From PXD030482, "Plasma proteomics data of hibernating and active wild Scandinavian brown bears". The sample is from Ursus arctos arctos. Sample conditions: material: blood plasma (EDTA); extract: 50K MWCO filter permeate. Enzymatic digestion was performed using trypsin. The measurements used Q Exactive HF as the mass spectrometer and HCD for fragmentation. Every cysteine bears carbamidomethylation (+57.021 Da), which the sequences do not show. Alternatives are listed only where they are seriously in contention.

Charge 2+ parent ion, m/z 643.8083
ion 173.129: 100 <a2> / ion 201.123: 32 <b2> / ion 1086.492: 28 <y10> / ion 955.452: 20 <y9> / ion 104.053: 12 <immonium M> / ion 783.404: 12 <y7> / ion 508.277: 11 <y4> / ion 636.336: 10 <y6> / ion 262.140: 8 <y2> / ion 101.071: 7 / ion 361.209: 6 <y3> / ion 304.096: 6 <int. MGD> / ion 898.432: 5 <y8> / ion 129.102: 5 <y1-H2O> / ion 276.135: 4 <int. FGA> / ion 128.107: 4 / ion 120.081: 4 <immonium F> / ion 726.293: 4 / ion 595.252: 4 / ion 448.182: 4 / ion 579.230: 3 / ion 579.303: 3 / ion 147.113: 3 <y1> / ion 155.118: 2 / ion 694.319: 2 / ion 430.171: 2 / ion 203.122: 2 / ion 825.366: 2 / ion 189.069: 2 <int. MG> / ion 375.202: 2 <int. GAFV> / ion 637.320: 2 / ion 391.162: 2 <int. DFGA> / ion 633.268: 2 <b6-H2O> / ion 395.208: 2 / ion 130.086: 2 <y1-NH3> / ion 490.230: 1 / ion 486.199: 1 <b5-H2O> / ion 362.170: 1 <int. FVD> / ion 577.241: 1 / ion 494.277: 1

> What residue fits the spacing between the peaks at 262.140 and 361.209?
A difference of 99.069 is observed; it matches valine (V), residue mass 99.068.

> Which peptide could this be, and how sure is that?
TVMGDFGAFVDK
Certainty: 99%

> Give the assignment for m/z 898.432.
m/z 898.432 represents y8, namely the last 8 residues (DFGAFVDK), charge 1+.